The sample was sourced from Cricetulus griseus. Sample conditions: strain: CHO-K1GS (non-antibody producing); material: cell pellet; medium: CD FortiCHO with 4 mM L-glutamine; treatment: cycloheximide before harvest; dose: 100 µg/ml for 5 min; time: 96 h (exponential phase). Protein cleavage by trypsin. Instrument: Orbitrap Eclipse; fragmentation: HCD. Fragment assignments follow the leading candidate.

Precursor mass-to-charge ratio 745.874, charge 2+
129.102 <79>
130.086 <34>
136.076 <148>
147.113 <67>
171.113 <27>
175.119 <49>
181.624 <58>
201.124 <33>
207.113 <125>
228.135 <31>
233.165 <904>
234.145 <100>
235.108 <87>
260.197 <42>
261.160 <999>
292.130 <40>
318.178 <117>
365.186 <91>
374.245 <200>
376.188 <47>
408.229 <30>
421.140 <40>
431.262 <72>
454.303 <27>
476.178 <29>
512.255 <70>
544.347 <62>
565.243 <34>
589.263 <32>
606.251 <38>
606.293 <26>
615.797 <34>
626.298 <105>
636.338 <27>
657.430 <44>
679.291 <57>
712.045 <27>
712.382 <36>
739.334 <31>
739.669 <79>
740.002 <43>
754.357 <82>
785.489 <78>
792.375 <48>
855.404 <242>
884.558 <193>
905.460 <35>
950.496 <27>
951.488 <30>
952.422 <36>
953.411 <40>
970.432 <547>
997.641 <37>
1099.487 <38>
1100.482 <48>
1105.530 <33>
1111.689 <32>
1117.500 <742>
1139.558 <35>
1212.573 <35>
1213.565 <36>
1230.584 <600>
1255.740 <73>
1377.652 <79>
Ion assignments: {"y1 +K": 147.11, "y2 +S": 234.15, "y3 +M": 365.19, "y4 +F": 512.26, "y5 +N": 626.30, "y6 +Q": 754.36, "y7 +T": 855.40, "y8 +D": 970.43, "y9 +F": 1117.50, "y10 +L": 1230.58, "y10++": 615.80, "y11 +F": 1377.65, "b2 +IF": 261.16, "b3 +L": 374.25, "b5 +FD": 636.34, "y1-H2O": 129.10, "y1-NH3": 130.09, "y8-H2O": 952.42, "y8-NH3": 953.41, "y9-H2O": 1099.49, "y9-NH3": 1100.48, "y10-H2O": 1212.57, "y10-NH3": 1213.57, "a2": 233.17, "int LFD": 376.19, "int FLF": 408.23}
Best match: IFLFDTQNFMSK
Confidence in the match: 99%
Modifications: none
Calculated mass: 1489.7275 Da
Cleavages seen: 11 of 11
Order taken from the database: none
Probably mixed in: YAGSNIVQLLIGNK, 2+, precursor 745.42. Ions: b2 235.11, b3 292.13, y3 318.18, y4 431.26, y5 544.35, b6 606.29, y6 657.43, y7 785.49, y8 884.56, y9 997.64, y10 1111.69, y12 1255.74